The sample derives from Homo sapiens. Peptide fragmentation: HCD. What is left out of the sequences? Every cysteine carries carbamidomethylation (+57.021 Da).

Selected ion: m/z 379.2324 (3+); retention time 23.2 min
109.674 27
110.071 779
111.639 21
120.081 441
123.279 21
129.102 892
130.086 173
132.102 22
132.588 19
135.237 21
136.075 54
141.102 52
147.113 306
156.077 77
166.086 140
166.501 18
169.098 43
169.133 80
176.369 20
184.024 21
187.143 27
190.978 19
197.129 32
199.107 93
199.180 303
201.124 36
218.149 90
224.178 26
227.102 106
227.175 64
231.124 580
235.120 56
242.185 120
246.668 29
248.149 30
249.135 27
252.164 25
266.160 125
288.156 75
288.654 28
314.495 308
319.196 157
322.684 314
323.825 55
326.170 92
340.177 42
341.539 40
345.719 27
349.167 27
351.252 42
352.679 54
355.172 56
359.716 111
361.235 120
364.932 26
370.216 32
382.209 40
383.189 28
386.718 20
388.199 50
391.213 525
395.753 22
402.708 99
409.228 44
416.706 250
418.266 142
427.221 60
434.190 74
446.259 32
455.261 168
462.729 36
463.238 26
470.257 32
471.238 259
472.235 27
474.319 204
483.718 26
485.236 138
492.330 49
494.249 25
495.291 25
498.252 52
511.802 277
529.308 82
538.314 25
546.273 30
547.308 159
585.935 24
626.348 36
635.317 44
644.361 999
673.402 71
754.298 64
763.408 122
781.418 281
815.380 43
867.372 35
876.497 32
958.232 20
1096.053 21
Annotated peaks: 147.113 = y1 +K, 218.149 = y2 +A, 319.196 = y3 +T, 418.266 = y4 +V, 547.308 = y5 +E, 644.361 = y6 +P, 322.684 = y6^2, 781.418 = y7 +H, 391.213 = y7^2, 455.261 = y8^2 +K, 511.802 = y9^2 +L, 341.539 = y9^3, 227.175 = b2 +LL, 492.330 = b4 +KH, 246.668 = b4^2, 359.716 = b6^2 +PE, 495.291 = b9^2 +VTA, 129.102 = y1-H2O, 130.086 = y1-NH3, 201.124 = y2-NH3, 626.348 = y6-H2O, 763.408 = y7-H2O, 382.209 = y7-H2O^2, 446.259 = y8-H2O^2, 169.133 = b3-H2O^2, 474.319 = b4-H2O, 199.180 = a2, 199.107 = PE-CO internal, 227.102 = PE internal, 235.120 = HP internal, 242.185 = LK internal, 266.160 = KH internal, 326.170 = PEV internal, 427.221 = PEVT internal, 498.252 = PEVTA internal, 110.071 = Imm-H
Top hit: LLKHPEVTAK (99%)
Calculated mass: 1134.6761 Da | Error: -0.6 ppm | Bond coverage: 9 of 9 | Observed mass: 1134.675 Da | Order not fixed by the main ion series: none